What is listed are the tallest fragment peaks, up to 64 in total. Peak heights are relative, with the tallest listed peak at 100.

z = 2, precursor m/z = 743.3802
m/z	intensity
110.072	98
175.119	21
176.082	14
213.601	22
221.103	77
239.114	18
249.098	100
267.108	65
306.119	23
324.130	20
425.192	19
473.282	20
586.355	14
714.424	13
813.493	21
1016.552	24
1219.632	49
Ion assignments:
- 175.119: y_1
- 473.282: y_4
- 714.424: y_6
- 813.493: y_7
- 1219.632: y_11
- 267.108: b_2
- 324.130: b_3
- 249.098: b_2-H2O
- 306.119: b_3-H2O
- 239.114: a_2
- 110.072: imm H
Call: EHGFSDVQIGQLR, 90%
Mods: none; Precursor mass error: +5.8 ppm; Backbone bonds with an ion: 6 of 12; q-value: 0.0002; Residues whose order the peaks leave open: E1-H2, F4-D6, Q8-I9, G10-L12

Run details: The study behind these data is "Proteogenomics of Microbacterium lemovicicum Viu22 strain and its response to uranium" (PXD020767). The sample material stems from Microbacterium sp. LEw-1055. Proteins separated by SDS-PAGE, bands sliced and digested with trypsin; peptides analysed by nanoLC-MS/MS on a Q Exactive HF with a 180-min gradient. Sample details: strain: Viu22. The protease used was trypsin. MS used: Q Exactive HF.